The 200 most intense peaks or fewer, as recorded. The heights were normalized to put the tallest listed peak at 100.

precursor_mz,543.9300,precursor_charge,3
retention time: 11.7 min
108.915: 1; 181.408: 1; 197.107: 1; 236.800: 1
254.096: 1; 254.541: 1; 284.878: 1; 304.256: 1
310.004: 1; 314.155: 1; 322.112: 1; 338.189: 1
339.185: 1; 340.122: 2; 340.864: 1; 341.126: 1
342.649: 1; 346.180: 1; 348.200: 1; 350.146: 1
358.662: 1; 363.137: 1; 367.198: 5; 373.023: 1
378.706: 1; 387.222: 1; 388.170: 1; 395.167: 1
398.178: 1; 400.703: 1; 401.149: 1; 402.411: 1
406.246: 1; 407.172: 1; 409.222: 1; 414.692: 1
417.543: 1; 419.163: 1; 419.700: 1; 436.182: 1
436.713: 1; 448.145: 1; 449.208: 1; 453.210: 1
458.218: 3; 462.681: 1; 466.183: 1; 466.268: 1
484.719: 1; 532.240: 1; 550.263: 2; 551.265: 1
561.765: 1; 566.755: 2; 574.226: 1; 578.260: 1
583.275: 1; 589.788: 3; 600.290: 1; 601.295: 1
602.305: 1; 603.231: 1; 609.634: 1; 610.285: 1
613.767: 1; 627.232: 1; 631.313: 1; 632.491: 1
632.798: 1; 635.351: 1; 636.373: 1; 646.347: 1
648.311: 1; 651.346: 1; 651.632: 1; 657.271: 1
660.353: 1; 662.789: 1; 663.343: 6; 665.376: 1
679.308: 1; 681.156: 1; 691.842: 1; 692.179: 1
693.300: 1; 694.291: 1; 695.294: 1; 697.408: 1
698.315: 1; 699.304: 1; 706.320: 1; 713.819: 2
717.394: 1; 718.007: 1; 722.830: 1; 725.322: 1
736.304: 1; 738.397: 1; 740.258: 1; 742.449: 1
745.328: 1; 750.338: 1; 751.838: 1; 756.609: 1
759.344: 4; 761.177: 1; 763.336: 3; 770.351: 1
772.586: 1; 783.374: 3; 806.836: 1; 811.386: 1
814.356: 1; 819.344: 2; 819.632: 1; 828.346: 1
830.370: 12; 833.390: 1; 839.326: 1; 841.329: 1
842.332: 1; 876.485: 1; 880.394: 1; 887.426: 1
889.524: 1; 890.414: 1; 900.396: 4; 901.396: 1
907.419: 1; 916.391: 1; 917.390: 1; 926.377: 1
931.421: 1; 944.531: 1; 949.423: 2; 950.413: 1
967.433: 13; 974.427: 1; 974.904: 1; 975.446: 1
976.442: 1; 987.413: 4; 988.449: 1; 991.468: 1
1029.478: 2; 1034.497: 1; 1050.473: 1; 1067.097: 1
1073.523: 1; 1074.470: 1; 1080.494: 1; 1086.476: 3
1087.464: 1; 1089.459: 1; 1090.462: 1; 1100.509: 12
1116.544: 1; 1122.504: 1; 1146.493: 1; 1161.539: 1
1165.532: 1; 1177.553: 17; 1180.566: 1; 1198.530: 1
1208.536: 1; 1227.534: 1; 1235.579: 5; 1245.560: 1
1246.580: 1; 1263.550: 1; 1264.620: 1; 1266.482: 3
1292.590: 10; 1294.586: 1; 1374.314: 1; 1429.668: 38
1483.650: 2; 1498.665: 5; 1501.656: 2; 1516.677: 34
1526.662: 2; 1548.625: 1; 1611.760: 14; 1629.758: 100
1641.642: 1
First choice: LSHDPIHDNAYYGK 99%
Modified residues: none
Chemical formula: C73H104N20O23
Calculated mass: 1628.7583 Da
Precursor mass error: +6.0 ppm
Explained intensity: 71%
Bonds covered: 13 of 13
Observed mass: 1628.768 Da
Order taken from the database: none
Annotation: 367.198 y3; 601.295 y5; 830.370 y7; 967.433 y8; 1080.494 y9; 1177.553 y10; 1292.590 y11; 1429.668 y12; 1516.677 y13; 453.210 b4; 550.263 b5; 663.343 b6; 400.703 b7++; 458.218 b8++; 1029.478 b9; 1100.509 b10; 1263.550 b11; 713.819 b12++; 1483.650 b13; 698.315 y6-NH3; 407.172 y7-NH3++; 949.423 y8-H2O; 950.413 y8-NH3; 532.240 y9-NH3++; 706.320 y12-H2O++; 1498.665 y13-H2O; 750.338 y13-NH3++; 449.208 b8-H2O++; 1245.560 b11-H2O; 635.351 a6; 1235.579 a11; 1629.758 precursor; 322.112 SHD-H2O internal; 340.122 SHD internal; 348.200 PIH internal; 350.146 HDP internal; 648.311 PIHDNA internal; 341.126 SHD internal isotope; 551.265 b5 isotope

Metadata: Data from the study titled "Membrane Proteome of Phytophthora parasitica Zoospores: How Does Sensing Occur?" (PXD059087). Species sampled: Phytophthora nicotianae. Recorded for this sample: material: zoospore cell body membrane fraction; time: zoospore stage; medium: V8 liquid medium, then 2% water agar for 7 days, zoospores released in water; extract: membrane-enriched (Mem-PER), SDS-PAGE gel band in-gel tryptic digest. The peptides result from digestion with trypsin. Spectra were acquired on timsTOF Pro.